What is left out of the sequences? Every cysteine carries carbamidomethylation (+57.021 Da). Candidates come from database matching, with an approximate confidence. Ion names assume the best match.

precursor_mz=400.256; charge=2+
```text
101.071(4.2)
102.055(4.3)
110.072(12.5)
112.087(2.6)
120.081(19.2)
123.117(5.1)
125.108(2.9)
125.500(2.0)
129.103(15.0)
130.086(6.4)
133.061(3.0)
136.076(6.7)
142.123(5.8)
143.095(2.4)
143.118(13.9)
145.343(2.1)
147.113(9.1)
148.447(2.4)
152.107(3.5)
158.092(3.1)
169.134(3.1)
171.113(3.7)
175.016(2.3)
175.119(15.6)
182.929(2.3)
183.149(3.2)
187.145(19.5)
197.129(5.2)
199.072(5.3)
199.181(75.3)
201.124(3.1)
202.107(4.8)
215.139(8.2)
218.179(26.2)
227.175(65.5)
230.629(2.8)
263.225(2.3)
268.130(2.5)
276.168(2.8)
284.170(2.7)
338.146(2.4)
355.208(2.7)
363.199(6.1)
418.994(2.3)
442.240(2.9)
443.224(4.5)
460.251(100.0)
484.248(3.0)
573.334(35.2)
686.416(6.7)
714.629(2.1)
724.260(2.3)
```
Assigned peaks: y1+ +R = 175.119, y2+ +T = 276.168, y3+ +S = 363.199, y4+ +P = 460.251, y4++ = 230.629, y5+ +I = 573.334, y6+ +L = 686.416, b2+ +LL = 227.175, y1-NH3+ = 158.092, y4-H2O+ = 442.240, y4-NH3+ = 443.224, a2+ = 199.181, imm. R-NH3 = 112.087
Rank 1: LLIPSTR
Chance of being right: 0.99
Formula: C36H66N10O10
Monoisotopic mass: 798.4963 Da

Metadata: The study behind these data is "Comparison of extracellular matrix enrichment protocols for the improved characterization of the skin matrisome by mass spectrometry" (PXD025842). The sample is from Mus musculus. The study compares four protocols for enriching extracellular matrix proteins from mouse back skin (compartmental enrichment, chemical decellularization, enzymatic decellularization with phospholipase A2, and detergent solubility profiling) against total skin lysates. Each protocol yields several sequential extraction-buffer fractions plus an insoluble pellet, all analysed by proteomics. Three mice were processed in parallel with all protocols. Conditions of this sample: material: back skin; extract: enzymatic decellularization (phospholipase A2). The sample was digested using trypsin. Recorded on Q Exactive HF.